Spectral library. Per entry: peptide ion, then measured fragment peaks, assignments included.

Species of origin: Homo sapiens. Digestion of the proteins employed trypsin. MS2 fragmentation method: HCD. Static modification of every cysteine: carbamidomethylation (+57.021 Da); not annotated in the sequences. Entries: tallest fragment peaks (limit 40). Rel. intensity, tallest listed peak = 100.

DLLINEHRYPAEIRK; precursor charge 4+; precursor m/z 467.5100
mz 119.082 intensity 12
mz 120.081 intensity 9
mz 129.103 intensity 16 [y1-H2O]
mz 136.076 intensity 9 [imm(Y)]
mz 141.102 intensity 7
mz 147.113 intensity 7 [y1]
mz 157.134 intensity 13
mz 183.113 intensity 9
mz 185.128 intensity 9
mz 195.076 intensity 7
mz 199.181 intensity 31 [internal LL-CO]
mz 201.124 intensity 100 [a2]
mz 227.175 intensity 7 [internal LL]
mz 229.118 intensity 17 [b2]
mz 230.114 intensity 22
mz 310.176 intensity 11
mz 345.214 intensity 8
mz 364.940 intensity 23
mz 416.297 intensity 10 [y3]
mz 422.928 intensity 19
mz 453.976 intensity 7
mz 454.984 intensity 27
mz 471.585 intensity 15 [y11(3+)]
mz 509.280 intensity 24 [y12(3+)]
mz 538.301 intensity 8
mz 546.974 intensity 29 [y13(3+)]
mz 547.309 intensity 40 [y13(3+) iso1]
mz 585.331 intensity 21 [y9(2+)]
mz 618.348 intensity 17
mz 625.818 intensity 20
mz 642.826 intensity 18
mz 649.852 intensity 12 [y10(2+)]
mz 650.351 intensity 13 [y10(2+) iso1]
mz 669.334 intensity 18
mz 698.363 intensity 9
mz 706.874 intensity 72 [y11(2+)]
mz 712.357 intensity 7
mz 713.442 intensity 8
mz 763.417 intensity 13 [y12(2+)]
mz 788.443 intensity 9
P(correct): 0.99

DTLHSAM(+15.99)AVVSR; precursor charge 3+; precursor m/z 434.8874
mz 110.072 intensity 35 [imm(H)]
mz 115.087 intensity 14
mz 120.081 intensity 35
mz 129.103 intensity 41
mz 130.087 intensity 14
mz 136.076 intensity 23
mz 143.118 intensity 11
mz 144.066 intensity 15
mz 147.113 intensity 23
mz 158.093 intensity 9 [y1-NH3]
mz 171.077 intensity 9
mz 175.119 intensity 44 [y1]
mz 177.103 intensity 14
mz 187.145 intensity 13
mz 189.088 intensity 22 [a2]
mz 217.083 intensity 15 [b2]
mz 234.145 intensity 12
mz 245.125 intensity 14 [y2-NH3]
mz 251.151 intensity 14 [internal LH]
mz 262.152 intensity 19 [y2]
mz 343.210 intensity 8 [y3-H2O]
mz 354.670 intensity 13
mz 361.220 intensity 100 [y3]
mz 386.670 intensity 15 [b7(2+)]
mz 397.209 intensity 8
mz 404.689 intensity 10
mz 455.249 intensity 11
mz 460.289 intensity 29 [y4]
mz 488.269 intensity 9
mz 510.294 intensity 9
mz 531.327 intensity 31 [y5]
mz 545.780 intensity 8
mz 607.284 intensity 15 [b6-H2O]
mz 623.379 intensity 8
mz 625.295 intensity 19 [b6]
mz 664.332 intensity 11
mz 772.330 intensity 21 [b7]
mz 772.431 intensity 10 [y8-CH4SO]
mz 830.457 intensity 19
mz 843.369 intensity 17 [b8]
P(correct): 0.99